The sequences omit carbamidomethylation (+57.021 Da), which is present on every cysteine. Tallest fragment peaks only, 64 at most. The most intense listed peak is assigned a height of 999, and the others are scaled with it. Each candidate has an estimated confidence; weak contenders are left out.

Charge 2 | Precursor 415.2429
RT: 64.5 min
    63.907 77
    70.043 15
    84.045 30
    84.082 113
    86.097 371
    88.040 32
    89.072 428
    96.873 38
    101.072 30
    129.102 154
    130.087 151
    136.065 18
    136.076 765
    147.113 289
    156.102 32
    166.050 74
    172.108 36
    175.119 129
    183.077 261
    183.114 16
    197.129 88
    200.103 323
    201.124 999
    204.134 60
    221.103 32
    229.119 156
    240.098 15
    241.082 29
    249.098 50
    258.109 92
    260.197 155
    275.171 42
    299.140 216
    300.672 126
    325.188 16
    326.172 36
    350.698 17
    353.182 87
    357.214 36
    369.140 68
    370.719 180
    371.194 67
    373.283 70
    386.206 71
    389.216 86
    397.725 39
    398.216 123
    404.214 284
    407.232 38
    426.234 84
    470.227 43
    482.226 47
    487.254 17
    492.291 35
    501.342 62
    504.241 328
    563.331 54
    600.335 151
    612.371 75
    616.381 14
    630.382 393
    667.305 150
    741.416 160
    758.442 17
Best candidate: AQEQLLK
Confidence in the match: very high
Close rivals: none close
Formula: C36H64N10O12
Share of listed intensity explained: 36%
Cleavages seen: 6 of 6
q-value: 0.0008
Neutral mass: 828.471 Da
Ion assignments:
147.113 y1
260.197 y2
373.283 y3
501.342 y4
630.382 y5
758.442 y6
200.103 b2
129.102 y1-H2O
130.087 y1-NH3
612.371 y5-H2O
741.416 y6-NH3
370.719 y6-H2O++
183.077 b2-NH3
172.108 a2
353.182 int(EQL-H2O)
371.194 int(EQL)
84.045 Imm-E-H2O
84.082 Imm-K-NH3
86.097 Imm-L/I
101.072 Imm-Q

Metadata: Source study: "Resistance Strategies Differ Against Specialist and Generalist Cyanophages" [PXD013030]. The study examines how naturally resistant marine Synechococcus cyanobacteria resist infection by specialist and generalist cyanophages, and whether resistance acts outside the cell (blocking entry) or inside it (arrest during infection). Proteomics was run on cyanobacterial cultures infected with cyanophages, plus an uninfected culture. The digest was prepared with trypsin. MS instrument: Q Exactive | fragmentation: HCD.